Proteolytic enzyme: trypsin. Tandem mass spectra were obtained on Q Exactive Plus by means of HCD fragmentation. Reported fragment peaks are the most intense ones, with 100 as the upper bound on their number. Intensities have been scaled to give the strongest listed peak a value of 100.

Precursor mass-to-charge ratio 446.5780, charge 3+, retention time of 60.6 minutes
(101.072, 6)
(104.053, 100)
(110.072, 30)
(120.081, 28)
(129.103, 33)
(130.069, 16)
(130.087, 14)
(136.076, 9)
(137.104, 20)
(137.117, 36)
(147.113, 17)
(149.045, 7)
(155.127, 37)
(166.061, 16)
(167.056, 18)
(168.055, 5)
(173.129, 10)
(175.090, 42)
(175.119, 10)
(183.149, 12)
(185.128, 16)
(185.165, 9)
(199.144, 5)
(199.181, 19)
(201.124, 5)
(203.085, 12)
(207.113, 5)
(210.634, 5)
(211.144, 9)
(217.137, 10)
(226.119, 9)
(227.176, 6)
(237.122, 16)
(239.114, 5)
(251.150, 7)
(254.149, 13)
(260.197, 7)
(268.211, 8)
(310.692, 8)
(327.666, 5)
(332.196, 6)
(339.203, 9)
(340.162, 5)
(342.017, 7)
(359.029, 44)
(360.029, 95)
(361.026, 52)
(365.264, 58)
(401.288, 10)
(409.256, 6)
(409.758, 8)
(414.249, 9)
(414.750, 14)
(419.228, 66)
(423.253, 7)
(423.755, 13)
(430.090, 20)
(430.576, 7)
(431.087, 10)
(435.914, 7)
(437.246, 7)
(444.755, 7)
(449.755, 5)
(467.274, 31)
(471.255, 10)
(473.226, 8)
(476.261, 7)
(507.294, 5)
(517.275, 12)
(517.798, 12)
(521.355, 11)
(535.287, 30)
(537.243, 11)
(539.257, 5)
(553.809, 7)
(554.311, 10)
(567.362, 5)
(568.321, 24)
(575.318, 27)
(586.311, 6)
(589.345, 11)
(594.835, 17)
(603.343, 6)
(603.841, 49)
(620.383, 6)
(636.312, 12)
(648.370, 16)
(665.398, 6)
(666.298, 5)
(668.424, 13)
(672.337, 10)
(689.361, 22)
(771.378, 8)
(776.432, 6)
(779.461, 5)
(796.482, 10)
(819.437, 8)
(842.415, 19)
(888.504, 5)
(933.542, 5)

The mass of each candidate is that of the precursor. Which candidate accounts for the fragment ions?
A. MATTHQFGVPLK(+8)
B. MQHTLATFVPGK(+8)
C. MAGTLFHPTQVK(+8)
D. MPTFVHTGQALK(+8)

A, that is, MATTHQFGVPLK(+8). The b and y ion matches total 12 for A, 2 for B, 4 for C and 3 for D.

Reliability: 99%
Peaks accounted for: imm Q at 101.072 | imm M at 104.053 | imm H at 110.072 | imm F at 120.081 | y1-H2O+ at 137.117 | y1+ at 155.127 | a2+ at 175.090 | b2+ at 203.085 | GVP internal at 254.149 | y2+ at 268.211 | TTH internal at 340.162 | y3+ at 365.264 | y8++ at 467.274 | y9++ at 517.798 | y5+ at 521.355 | y10++ at 568.321 | y11-H2O++ at 594.835 | y11++ at 603.841 | y6+ at 668.424 | y7-NH3+ at 779.461 | y7+ at 796.482 | y8+ at 933.542